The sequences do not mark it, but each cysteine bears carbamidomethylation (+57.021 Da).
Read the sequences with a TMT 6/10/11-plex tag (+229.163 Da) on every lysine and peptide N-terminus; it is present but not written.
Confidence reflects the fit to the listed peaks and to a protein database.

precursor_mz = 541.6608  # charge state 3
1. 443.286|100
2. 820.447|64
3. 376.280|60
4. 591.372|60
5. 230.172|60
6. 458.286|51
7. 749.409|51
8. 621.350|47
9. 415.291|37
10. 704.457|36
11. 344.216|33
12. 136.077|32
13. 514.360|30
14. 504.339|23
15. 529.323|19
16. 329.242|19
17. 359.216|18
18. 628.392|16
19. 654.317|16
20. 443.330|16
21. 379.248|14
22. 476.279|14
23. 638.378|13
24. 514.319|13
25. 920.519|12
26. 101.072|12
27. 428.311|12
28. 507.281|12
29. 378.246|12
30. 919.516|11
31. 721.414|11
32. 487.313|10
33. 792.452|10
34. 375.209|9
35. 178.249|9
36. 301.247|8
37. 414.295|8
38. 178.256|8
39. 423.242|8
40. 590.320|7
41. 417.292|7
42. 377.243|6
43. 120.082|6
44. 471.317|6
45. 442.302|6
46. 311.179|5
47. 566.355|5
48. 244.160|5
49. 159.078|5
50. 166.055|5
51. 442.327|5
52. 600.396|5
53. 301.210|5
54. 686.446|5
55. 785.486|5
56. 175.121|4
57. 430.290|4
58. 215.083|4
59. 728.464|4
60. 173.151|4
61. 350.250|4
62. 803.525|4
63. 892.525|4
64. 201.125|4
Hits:
1. EVYQAVLSQK	99%
Modifications: only the fixed ones; Elemental formula: C68[13C]8H125N15[15N]2O21; Monoisotopic mass: 1621.9445 Da; Share of listed intensity explained: 56%; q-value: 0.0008; Taxon: Desulfitobacterium hafniense; Observed mass: 1621.961 Da
Identified fragments: 820.447 b5; 376.280 y1; 591.372 y3; 230.172 intact tag; 458.286 b2; 749.409 b4; 621.350 b3; 704.457 y4; 344.216 y4-NH3++; 136.077 imm Y; 504.339 y2; 359.216 b1; 920.519 b6 M+1; 101.072 imm Q; 919.516 b6; 721.414 a4; 487.313 y2-NH3; 792.452 a5; 244.160 y2-NH3++; 686.446 y4-H2O; 430.290 a2; 803.525 y5; 201.125 internal LS

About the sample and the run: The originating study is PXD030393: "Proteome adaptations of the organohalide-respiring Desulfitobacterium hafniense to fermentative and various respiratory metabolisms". Source species: Desulfitobacterium hafniense DCB-2. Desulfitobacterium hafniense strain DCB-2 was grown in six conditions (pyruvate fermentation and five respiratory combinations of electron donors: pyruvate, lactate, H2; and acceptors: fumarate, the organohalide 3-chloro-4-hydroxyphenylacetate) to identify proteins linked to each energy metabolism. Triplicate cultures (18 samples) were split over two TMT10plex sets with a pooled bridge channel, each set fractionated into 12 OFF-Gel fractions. Conditions of this sample: strain: DCB-2; material: cells; extract: OFF-Gel peptide fraction; fraction: 06. The protease here was trypsin. For these measurements the instrument was Orbitrap Fusion Lumos and fragmentation was done by HCD.